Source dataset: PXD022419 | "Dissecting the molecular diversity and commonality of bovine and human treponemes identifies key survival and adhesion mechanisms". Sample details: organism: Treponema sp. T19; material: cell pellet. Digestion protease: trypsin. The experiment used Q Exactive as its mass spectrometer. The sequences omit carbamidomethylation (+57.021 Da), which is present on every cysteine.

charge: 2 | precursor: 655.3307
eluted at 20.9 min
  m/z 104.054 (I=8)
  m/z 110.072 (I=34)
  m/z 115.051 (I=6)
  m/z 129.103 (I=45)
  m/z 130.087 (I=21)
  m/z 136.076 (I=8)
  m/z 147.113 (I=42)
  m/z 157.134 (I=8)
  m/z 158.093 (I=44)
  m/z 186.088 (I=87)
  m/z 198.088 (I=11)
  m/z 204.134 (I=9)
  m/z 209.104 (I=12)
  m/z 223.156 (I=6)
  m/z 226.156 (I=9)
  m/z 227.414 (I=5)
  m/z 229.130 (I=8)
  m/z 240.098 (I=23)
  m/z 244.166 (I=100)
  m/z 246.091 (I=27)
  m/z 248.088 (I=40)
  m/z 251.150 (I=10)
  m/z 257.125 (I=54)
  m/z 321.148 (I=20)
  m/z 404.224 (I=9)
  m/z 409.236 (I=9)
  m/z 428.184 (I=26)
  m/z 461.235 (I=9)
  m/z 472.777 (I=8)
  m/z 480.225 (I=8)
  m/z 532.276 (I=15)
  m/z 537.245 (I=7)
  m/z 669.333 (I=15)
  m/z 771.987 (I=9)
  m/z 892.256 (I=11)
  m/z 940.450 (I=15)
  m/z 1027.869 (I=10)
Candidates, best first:
1. NAAIEAAHAGEAGK - 0.99
Modifications: none
Formula: C54H88N18O20
Precursor mass error: +3.5 ppm
Matched intensity: 55%
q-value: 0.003
Order not fixed by the main ion series: N1-A2, E5-A7, G10-A12
Peak identities:
  m/z 104.054 (I=8) <unknown>
  m/z 110.072 (I=34) <Imm-H>
  m/z 115.051 (I=6) <unknown>
  m/z 129.103 (I=45) <y1-H2O>
  m/z 130.087 (I=21) <y1-NH3>
  m/z 136.076 (I=8) <unknown>
  m/z 147.113 (I=42) <y1>
  m/z 157.134 (I=8) <unknown>
  m/z 158.093 (I=44) <a2>
  m/z 186.088 (I=87) <b2>
  m/z 198.088 (I=11) <unknown>
  m/z 204.134 (I=9) <y2>
  m/z 209.104 (I=12) <int AH>
  m/z 223.156 (I=6) <unknown>
  m/z 226.156 (I=9) <unknown>
  m/z 227.414 (I=5) <unknown>
  m/z 229.130 (I=8) <a3>
  m/z 240.098 (I=23) <b3-NH3>
  m/z 244.166 (I=100) <unknown>
  m/z 246.091 (I=27) <unknown>
  m/z 248.088 (I=40) <unknown>
  m/z 251.150 (I=10) <unknown>
  m/z 257.125 (I=54) <b3>
  m/z 321.148 (I=20) <unknown>
  m/z 404.224 (I=9) <unknown>
  m/z 409.236 (I=9) <unknown>
  m/z 428.184 (I=26) <unknown>
  m/z 461.235 (I=9) <y5>
  m/z 472.777 (I=8) <unknown>
  m/z 480.225 (I=8) <unknown>
  m/z 532.276 (I=15) <y6>
  m/z 537.245 (I=7) <unknown>
  m/z 669.333 (I=15) <y7>
  m/z 771.987 (I=9) <unknown>
  m/z 892.256 (I=11) <unknown>
  m/z 940.450 (I=15) <y10>
  m/z 1027.869 (I=10) <unknown>